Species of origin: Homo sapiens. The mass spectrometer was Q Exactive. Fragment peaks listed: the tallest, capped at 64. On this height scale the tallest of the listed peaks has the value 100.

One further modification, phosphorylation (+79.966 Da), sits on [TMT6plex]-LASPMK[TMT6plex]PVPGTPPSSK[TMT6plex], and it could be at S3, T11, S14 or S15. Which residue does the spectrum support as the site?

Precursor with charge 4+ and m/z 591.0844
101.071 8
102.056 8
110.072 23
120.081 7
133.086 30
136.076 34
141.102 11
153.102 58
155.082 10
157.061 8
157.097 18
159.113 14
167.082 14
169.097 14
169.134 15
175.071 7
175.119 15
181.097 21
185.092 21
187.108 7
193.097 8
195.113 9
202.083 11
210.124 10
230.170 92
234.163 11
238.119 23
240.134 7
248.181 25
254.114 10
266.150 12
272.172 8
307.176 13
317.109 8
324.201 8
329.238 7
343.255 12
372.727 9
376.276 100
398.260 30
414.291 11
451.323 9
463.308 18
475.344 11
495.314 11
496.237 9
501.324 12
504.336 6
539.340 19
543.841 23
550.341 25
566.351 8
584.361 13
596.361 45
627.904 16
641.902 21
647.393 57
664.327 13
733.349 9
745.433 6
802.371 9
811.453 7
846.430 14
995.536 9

Placement on T11 fits y_5^2 at 372.727, y_3 at 550.341 and y_4 at 647.393; placement on S14 does not. With the modification on T11 there is a fit to y_2 at 463.308, y_3 at 550.341 and y_4 at 647.393; with it on S15 there is not. Supporting ion data: b_3 at 501.324, b_6^2 at 543.841 and b_8^2 at 641.902. Fit: T11, not S3. The site is T11: [TMT6plex]-LASPMK[TMT6plex]PVPGT[Phospho]PPSSK[TMT6plex].

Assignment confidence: 0.99
Assigned peaks: y_1 at 376.276, intact tag at 230.170, y_4 at 647.393, y_3 at 550.341, b_6^2 at 543.841, b_8^2 at 641.902, y_2 at 463.308, b_3 at 501.324, b_1 at 343.255, b_2 at 414.291, y_5^2 at 372.727, y_4^2 at 324.201